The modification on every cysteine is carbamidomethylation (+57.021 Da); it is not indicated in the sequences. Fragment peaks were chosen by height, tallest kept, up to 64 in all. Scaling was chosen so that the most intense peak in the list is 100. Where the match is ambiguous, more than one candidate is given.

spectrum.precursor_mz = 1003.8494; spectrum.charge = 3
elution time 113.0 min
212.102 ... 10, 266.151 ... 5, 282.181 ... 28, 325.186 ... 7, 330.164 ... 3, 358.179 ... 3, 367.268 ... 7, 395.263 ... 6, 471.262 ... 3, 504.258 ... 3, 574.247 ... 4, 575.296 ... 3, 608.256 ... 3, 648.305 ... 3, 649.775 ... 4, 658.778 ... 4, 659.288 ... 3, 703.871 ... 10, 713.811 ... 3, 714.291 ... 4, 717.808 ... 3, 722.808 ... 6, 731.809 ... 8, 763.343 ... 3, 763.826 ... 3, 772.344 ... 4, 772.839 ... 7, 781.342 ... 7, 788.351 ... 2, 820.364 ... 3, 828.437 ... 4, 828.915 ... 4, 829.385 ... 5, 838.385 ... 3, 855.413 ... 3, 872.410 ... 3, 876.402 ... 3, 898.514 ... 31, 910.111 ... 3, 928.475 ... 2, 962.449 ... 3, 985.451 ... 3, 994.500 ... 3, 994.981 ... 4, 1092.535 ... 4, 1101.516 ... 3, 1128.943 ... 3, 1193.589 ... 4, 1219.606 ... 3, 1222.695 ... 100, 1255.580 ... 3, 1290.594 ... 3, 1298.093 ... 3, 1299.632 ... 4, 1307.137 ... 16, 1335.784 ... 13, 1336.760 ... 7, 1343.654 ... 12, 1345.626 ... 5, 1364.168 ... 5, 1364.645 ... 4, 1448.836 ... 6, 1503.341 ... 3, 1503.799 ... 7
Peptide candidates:
  QASASECKQNQTEVLLPNIPLLAMTPR - 90%
PTMs: only the fixed ones; Share of listed intensity explained: 50%; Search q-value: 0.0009
Labelled peaks: 212.102 -> int. PN | 325.186 -> int. LPN | 330.164 -> int. TEV | 395.263 -> int. PLLA | 504.258 -> y4 | 574.247 -> b6 | 575.296 -> y5 | 608.256 -> b11-17^2 | 658.778 -> b12-17^2 | 722.808 -> b13-18^2 | 731.809 -> b13^2 | 772.344 -> b14-18^2 | 772.839 -> b14-17^2 | 781.342 -> b14^2 | 829.385 -> b15-17^2 | 898.514 -> y8 | 1222.695 -> y11 | 1335.784 -> y12

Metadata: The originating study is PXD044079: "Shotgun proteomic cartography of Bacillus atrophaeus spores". Origin (species): Bacillus atrophaeus ATCC 9372. Sample details: strain: ATCC 9372; material: spores; extract: SDS-PAGE single band, trypsin digest. Peptides were produced with trypsin as the protease. The measurements were made on Q Exactive HF.